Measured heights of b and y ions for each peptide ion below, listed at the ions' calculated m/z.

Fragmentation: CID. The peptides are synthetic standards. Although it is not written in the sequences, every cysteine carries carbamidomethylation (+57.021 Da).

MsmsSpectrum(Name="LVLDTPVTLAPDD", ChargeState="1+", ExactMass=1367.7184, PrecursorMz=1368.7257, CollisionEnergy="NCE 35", peaks=[
    (542.318,1,"b5"),
    (738.440,6,"b7"),
    (827.415,15,"y8"),
    (839.487,8,"b8"),
    (928.462,4,"y9"),
    (952.571,32,"b9"),
    (1023.608,100,"b10"),
    (1043.489,2,"y10"),
    (1120.661,2,"b11"),
    (1156.573,3,"y11"),
    (1235.688,3,"b12")
])

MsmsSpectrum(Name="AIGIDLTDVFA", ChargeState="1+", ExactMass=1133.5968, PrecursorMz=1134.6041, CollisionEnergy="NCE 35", peaks=[
    (470.261,4,"b5"),
    (583.345,5,"b6"),
    (665.350,2,"y6"),
    (684.393,6,"b7"),
    (799.420,23,"b8"),
    (898.488,100,"b9"),
    (950.483,3,"y9"),
    (1045.556,78,"b10"),
    (1063.567,1,"y10")
])

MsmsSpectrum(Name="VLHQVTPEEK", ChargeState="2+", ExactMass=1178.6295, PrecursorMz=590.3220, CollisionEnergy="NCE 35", peaks=[
    (276.155,8,"y2"),
    (350.219,13,"b3"),
    (351.687,2,"y6^2"),
    (478.277,9,"b4"),
    (484.246,100,"y8^2"),
    (502.251,17,"y4"),
    (540.788,8,"y9^2"),
    (577.346,12,"b5"),
    (603.298,14,"y5"),
    (678.393,13,"b6"),
    (702.367,16,"y6"),
    (830.425,19,"y7"),
    (904.489,11,"b8"),
    (967.484,7,"y8"),
    (1033.531,3,"b9")
])

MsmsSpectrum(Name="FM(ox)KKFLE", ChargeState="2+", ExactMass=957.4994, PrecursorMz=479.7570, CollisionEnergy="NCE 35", peaks=[
    (148.060,9,"y1"),
    (261.145,13,"y2"),
    (276.154,2,"b4^2"),
    (295.111,11,"b2"),
    (332.705,4,"y5^2"),
    (349.688,3,"b5^2"),
    (406.223,100,"y6^2"),
    (408.213,2,"y3"),
    (423.206,8,"b3"),
    (536.308,12,"y4"),
    (551.301,5,"b4"),
    (664.403,57,"y5"),
    (698.369,7,"b5"),
    (811.438,17,"y6")
])